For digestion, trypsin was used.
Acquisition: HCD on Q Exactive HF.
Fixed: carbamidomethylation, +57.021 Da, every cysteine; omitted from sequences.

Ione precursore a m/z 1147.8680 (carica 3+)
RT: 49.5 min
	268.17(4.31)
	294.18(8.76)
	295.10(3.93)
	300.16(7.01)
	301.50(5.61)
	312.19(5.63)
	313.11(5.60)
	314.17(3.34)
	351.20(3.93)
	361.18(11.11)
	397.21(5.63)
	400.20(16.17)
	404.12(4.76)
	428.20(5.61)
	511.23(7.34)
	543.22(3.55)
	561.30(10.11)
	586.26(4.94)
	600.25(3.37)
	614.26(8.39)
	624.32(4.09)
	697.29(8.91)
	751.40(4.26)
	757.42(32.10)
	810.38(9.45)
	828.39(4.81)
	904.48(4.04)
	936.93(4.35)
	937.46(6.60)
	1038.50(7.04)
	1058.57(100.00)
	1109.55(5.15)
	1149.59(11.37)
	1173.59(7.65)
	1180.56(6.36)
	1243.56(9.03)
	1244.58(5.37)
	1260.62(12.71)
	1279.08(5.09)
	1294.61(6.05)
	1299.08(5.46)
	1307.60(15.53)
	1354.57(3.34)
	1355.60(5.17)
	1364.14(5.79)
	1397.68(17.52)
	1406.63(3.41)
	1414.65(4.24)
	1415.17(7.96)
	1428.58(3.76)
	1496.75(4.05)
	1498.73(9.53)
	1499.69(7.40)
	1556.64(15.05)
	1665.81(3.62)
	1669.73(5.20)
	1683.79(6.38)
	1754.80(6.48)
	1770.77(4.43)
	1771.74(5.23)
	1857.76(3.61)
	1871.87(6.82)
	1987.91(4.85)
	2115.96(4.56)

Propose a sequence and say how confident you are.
{"ADCGPITIGAGSNIQDNCTVHSDPGFPVTVGER": "99%"}

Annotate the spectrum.
internal GPI = 268.17; internal PIT-H2O = 294.18; internal PIT = 312.19; y3 = 361.18; b4 = 404.12; internal CGPI = 428.20; y5 = 561.30; a6 = 586.26; b6 = 614.26; b7-H2O = 697.29; y7 = 757.42; b8-H2O = 810.38; b8 = 828.39; y8 = 904.48; y10 = 1058.57; y11 = 1173.59; y23++ = 1243.56; y12 = 1260.62; y24++ = 1279.08; y25-NH3++ = 1299.08; y25++ = 1307.60; y26++ = 1364.14; y13 = 1397.68; y14 = 1496.75; y17 = 1871.87

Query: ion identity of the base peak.
m/z 1058.57 is due to y10, that is, the last 10 residues (PGFPVTVGER), charge 1+.

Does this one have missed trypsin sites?
Count: 0.

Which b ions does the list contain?
b4, b6 and b8.

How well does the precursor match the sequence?
A theoretical m/z of 1147.8648 puts the error at +2.8 ppm.